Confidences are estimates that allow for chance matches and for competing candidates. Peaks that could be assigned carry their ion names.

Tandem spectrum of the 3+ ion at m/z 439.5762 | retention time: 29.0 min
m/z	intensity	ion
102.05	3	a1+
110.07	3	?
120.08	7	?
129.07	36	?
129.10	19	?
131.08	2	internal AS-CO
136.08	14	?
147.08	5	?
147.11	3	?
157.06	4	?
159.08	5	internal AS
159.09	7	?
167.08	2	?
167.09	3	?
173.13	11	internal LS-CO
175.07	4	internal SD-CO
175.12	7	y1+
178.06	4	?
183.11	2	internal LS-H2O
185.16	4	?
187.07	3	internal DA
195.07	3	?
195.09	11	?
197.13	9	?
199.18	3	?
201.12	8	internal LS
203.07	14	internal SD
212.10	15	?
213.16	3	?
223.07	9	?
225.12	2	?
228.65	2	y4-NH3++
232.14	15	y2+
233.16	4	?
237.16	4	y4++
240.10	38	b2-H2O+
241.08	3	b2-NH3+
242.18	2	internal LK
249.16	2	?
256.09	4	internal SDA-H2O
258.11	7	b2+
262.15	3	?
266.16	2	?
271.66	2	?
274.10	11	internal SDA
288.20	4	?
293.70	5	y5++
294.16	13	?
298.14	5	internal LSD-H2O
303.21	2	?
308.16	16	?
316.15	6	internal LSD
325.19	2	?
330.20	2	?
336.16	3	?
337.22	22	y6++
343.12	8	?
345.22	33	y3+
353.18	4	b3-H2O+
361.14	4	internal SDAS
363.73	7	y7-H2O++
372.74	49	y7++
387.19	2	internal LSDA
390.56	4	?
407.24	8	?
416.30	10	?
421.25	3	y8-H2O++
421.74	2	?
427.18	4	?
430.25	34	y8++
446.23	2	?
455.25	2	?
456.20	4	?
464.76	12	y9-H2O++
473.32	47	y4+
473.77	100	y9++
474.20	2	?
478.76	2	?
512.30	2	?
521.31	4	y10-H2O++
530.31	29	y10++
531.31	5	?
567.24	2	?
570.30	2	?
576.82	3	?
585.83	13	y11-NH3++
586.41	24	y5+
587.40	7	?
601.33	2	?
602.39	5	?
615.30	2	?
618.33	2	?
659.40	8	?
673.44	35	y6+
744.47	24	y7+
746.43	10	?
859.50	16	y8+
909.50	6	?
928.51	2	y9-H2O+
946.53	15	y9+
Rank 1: EQLSDASLKLGR
Assignment confidence: 99%
Formula: C55H97N17O20
Error: -2.1 ppm
Bond coverage: 10 of 11

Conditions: Experimental condition: run type: standard. MS/MS fragmentation: HCD. The peptides are synthetic standards.